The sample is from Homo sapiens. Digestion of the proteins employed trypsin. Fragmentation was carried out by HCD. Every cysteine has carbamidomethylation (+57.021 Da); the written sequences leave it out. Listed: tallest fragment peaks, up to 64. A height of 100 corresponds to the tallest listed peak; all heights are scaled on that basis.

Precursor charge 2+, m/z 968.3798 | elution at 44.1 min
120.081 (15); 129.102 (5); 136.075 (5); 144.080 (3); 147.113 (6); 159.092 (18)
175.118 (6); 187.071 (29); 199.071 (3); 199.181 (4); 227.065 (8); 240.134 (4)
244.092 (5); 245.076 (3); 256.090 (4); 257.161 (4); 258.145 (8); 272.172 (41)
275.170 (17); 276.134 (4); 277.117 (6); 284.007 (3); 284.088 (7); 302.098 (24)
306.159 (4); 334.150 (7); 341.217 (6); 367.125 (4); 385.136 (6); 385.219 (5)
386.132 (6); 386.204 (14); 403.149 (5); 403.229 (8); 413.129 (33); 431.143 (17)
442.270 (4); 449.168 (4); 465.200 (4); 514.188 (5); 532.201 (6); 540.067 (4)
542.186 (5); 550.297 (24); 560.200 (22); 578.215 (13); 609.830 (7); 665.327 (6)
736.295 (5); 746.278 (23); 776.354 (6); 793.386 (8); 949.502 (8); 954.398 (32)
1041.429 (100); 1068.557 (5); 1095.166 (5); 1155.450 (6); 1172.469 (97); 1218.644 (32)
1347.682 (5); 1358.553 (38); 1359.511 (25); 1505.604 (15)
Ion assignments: 120.081 [F immonium]; 129.102 [y1-H2O]; 147.113 [y1]; 159.092 [W immonium]; 187.071 [internal-GE]; 227.065 [b2-H2O]; 245.076 [b2]; 257.161 [y2-H2O]; 258.145 [y2-NH3]; 275.170 [y2]; 276.134 [internal-FQ]; 277.117 [internal-EF]; 284.088 [b3-H2O]; 302.098 [b3]; 385.219 [y3-H2O]; 386.204 [y3-NH3]; 403.229 [y3]; 413.129 [b4-H2O]; 431.143 [b4]; 449.168 [internal-DGEF]; 550.297 [y4]; 560.200 [b5-H2O]; 578.215 [b5]; 665.327 [y5]; 746.278 [b6-H2O]; 776.354 [y6-H2O]; 954.398 [y7]; 1041.429 [y8]; 1155.450 [y9-NH3]; 1172.469 [y9]; 1358.553 [y10]; 1505.604 [y11]
Call: EDGEFWMSCQ[Deamidated]DFQQK
ID confidence: 99%
Competing matches: none
Modified residues: deamidation on Q10; Organism: Homo sapiens; Stretches of unproven order: E1-D2, C9-Q10